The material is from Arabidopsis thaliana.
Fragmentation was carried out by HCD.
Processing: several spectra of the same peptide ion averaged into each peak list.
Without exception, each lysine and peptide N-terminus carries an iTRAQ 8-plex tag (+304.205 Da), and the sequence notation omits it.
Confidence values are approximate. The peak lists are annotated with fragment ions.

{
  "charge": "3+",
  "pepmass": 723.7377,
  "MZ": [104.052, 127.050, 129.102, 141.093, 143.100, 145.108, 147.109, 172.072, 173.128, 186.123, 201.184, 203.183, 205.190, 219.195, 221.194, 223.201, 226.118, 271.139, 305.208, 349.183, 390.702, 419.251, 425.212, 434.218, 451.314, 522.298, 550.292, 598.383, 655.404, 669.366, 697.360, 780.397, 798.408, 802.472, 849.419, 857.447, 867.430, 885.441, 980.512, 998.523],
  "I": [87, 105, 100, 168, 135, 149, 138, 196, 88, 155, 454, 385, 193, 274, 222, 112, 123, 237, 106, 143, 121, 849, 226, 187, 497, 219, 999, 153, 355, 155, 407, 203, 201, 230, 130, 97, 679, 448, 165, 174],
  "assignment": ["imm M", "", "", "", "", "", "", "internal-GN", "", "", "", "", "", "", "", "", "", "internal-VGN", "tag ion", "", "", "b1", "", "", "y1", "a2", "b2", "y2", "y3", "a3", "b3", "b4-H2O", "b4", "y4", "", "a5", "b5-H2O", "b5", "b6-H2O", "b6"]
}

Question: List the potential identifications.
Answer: NMFTSIVGNVFGFK
Confidence: near certain, 99%
Close rivals: none in contention

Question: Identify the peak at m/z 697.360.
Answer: The m/z 697.360 peak is b3, meaning the first 3 residues (NMF), charge 1+.

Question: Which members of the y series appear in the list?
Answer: y1, y2, y3 and y4.

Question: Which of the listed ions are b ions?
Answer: b1, b2, b3, b4, b5 and b6.